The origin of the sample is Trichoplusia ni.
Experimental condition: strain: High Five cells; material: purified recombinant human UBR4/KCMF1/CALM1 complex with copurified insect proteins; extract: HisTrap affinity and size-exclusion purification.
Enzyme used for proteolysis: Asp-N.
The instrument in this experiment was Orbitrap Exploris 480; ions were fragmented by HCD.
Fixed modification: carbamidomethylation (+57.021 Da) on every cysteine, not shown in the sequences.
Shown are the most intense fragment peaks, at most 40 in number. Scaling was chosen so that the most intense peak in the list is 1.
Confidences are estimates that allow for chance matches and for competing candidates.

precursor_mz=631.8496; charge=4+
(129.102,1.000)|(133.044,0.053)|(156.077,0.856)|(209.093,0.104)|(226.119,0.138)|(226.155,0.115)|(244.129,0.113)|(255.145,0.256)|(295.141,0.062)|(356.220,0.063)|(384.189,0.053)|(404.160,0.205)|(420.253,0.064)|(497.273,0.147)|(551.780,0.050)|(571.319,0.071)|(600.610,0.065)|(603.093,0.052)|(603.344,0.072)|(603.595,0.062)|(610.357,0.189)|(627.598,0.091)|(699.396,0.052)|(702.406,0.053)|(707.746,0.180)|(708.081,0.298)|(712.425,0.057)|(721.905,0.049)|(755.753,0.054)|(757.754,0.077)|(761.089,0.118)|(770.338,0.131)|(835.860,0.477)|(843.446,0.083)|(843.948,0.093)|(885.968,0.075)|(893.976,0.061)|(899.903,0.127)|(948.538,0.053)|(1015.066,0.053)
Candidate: DKCPKCKGKKVLNETKILEVH
Estimated confidence: 99%
Molecular formula: C109H190N32O32S2
Calculated monoisotopic mass: 2523.3665 Da
Cleavages seen: 13 of 20
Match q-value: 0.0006
Taxon: Trichoplusia ni
Residues the ladder does not order: P4-K5, C6-K9, K10-L12, N13-E14
Marked peaks:
immonium C(cam): 133.044
y(1): 156.077
b(2)-H2O: 226.119
internal PK: 226.155
b(2): 244.129
y(2): 255.145
internal ILE: 356.220
y(3): 384.189
b(3): 404.160
y(7)(2+): 420.253
y(4): 497.273
b(9)(2+): 551.780
y(20)(4+): 603.093
y(20)(4+) 13C: 603.344
y(20)(4+) 13C2: 603.595
y(5): 610.357
parent-NH3(4+): 627.598
internal PKCKGK: 699.396
y(18)(3+): 707.746
y(18)(3+) 13C: 708.081
b(12)(2+): 721.905
y(19)(3+): 761.089
b(14)(2+): 843.446
b(14)(2+) 13C: 843.948
b(15)(2+): 893.976
y(16)(2+): 948.538